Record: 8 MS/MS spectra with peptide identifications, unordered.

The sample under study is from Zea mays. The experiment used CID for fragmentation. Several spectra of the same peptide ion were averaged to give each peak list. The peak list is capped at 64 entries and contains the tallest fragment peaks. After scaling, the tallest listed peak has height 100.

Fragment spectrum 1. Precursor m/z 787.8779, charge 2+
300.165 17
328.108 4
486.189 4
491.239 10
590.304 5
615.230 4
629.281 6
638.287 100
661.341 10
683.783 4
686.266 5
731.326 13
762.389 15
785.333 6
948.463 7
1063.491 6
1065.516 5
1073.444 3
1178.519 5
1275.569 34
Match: LWPDDWTAVTADGK, probability 99%
Explained peaks:
638.287 → y12^2+
1275.569 → y12
300.165 → b2
762.389 → y8
731.326 → y13^2+
661.341 → y7
491.239 → y5
948.463 → y9
1063.491 → y10
629.281 → y12-H2O^2+
590.304 → y6
686.266 → int PDDWTA
1178.519 → y11
328.108 → int PDD
615.230 → int PDDWT

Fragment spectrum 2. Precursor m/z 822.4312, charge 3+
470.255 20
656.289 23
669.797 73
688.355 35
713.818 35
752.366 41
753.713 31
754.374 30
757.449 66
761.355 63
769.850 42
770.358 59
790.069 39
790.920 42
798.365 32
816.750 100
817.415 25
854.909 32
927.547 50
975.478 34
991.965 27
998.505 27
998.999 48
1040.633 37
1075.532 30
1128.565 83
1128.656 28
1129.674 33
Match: PLSATHFMGMHQSLGIQLAQLGK, probability 90%
Explained peaks:
816.750 → parent-NH3^3+
669.797 → b12^2+
757.449 → y7
770.358 → b14^2+ isotope
927.547 → y9
998.999 → y18^2+ isotope
790.920 → y15^2+
769.850 → b14^2+
752.366 → y21^3+
790.069 → y22^3+
1040.633 → y10
975.478 → b18^2+
798.365 → b15^2+
854.909 → b16^2+
754.374 → b7
1075.532 → y20-H2O^2+
998.505 → y18^2+
470.255 → b5

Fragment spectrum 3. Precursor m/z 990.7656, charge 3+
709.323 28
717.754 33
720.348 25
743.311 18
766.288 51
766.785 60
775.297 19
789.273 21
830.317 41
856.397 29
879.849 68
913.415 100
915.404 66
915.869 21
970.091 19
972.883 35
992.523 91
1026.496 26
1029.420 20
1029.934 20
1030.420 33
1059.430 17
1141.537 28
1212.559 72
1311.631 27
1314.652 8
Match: M[+15.9949]HWTGC[+57.0215]PNSC[+57.0215]GQVQVADIGFMGC[+57.0215]LTK, probability 85% / MHW[+15.9949]TGC[+57.0215]PNSC[+57.0215]GQVQVADIGFMGC[+57.0215]LTK, probability 5%
Too few site-determining ions to place the modification firmly.
Explained peaks (best match):
913.415 → y8
1212.559 → y11
879.849 → b15^2+
766.785 → b13^2+ isotope
766.288 → b13^2+
830.317 → b14^2+
972.883 → b17^2+
1030.420 → b18^2+ 2nd isotope
856.397 → y7
709.323 → y6
1311.631 → y12
1026.496 → y9
720.348 → y13^2+
789.273 → b6
1029.934 → b18^2+ isotope
1029.420 → b18^2+

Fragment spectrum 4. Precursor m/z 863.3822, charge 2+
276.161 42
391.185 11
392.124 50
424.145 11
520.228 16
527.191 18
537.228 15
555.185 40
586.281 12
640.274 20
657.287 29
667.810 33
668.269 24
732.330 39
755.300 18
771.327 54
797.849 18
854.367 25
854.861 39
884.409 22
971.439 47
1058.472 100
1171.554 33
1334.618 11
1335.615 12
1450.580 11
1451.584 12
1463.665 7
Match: MMEYLSSLNHEDTR, probability 99%
Explained peaks:
1058.472 → y9
771.327 → y6
392.124 → b3
971.439 → y8
276.161 → y2
555.185 → b4
732.330 → y12^2+
854.861 → parent-NH3^2+
667.810 → y11^2+
1171.554 → y10
657.287 → y5
854.367 → parent-H2O^2+
668.269 → b5
884.409 → y7
640.274 → a5
755.300 → b6
797.849 → y13^2+
527.191 → a4
520.228 → y4
537.228 → int MEYL
1335.615 → y11 isotope
586.281 → y10^2+
1451.584 → b12 isotope
424.145 → int MEY
391.185 → y3
1334.618 → y11
1450.580 → b12
1463.665 → y12

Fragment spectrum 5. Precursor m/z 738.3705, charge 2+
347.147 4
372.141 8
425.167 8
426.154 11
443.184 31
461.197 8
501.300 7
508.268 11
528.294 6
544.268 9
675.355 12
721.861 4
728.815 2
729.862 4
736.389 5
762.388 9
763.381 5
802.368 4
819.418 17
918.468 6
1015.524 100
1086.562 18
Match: NSSTAPVGSSSPSVAK, probability 90%
Explained peaks:
1015.524 → y11
443.184 → b5-H2O
1086.562 → y12
819.418 → y9
675.355 → y7
508.268 → y11^2+
762.388 → y8
372.141 → b4-H2O
461.197 → b5
501.300 → y5
918.468 → y10
763.381 → y8 isotope
347.147 → int SSTA

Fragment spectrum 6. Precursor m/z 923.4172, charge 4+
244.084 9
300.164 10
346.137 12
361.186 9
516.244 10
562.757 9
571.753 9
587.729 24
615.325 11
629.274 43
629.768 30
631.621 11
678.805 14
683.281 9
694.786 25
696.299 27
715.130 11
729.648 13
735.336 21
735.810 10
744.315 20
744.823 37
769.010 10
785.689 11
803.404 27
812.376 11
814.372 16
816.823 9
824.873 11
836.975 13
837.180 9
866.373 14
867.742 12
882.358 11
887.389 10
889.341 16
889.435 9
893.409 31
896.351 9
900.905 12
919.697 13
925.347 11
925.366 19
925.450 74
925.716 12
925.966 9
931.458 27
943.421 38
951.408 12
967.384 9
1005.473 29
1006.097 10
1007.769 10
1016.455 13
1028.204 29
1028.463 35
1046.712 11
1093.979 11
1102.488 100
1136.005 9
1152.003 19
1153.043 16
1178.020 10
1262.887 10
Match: MRPNDSLEAQDMVPAEGNHSC[+57.0215]FSSVQSTPEIEK, probability 90%
Explained peaks:
1102.488 → y20^2+
629.274 → b11^2+
943.421 → b8
629.768 → b11^2+ isotope
931.458 → y8
803.404 → y7
694.786 → b12^2+
735.336 → y20^3+
744.315 → b13^2+
1152.003 → y21^2+
814.372 → b7
346.137 → int DMV
615.325 → y5
1093.979 → y20-NH3^2+
735.810 → b13-NH3^2+
683.281 → b6-H2O
571.753 → b10^2+
562.757 → b10-H2O^2+
244.084 → int QD

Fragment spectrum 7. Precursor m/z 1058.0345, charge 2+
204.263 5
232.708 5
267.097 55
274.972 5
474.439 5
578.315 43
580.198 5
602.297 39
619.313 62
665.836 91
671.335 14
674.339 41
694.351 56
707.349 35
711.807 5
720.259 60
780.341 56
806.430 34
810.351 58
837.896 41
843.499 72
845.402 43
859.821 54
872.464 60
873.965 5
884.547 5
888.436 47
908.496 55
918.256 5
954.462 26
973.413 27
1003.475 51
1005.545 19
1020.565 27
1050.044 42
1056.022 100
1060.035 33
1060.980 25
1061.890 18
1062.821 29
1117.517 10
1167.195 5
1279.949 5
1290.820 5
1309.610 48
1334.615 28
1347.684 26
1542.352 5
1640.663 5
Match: LIDVHEVHDITHSPFAER, probability 90%
Explained peaks:
619.313 → y5
1309.610 → y11
578.315 → b5
837.896 → y14^2+
602.297 → y5-NH3
707.349 → b6
806.430 → b7

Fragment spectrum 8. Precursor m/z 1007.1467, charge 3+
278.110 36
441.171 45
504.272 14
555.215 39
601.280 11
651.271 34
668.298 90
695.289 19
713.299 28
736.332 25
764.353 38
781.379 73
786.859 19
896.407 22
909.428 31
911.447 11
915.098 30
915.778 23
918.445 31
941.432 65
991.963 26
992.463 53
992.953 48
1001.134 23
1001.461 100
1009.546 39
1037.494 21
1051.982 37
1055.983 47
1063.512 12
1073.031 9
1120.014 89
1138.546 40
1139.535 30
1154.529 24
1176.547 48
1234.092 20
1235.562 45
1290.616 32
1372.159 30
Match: NYYNLLQQTPDVVHQFYSEASTM[+15.9949]VR, probability 90%
Explained peaks:
1001.461 → parent-NH3^3+
668.298 → b5
1120.014 → y19^2+
781.379 → b6
941.432 → y16^2+
992.463 → y17^2+ isotope
992.953 → y17^2+ 2nd isotope
1176.547 → y20^2+
1055.983 → y18^2+
441.171 → b3
1138.546 → b9
555.215 → b4
764.353 → b6-NH3
278.110 → b2
651.271 → b5-NH3
909.428 → b7
1139.535 → b9 isotope
991.963 → y17^2+
736.332 → y12^2+
1001.134 → parent-H2O^3+
896.407 → y8
1037.494 → b8
504.272 → int YNLL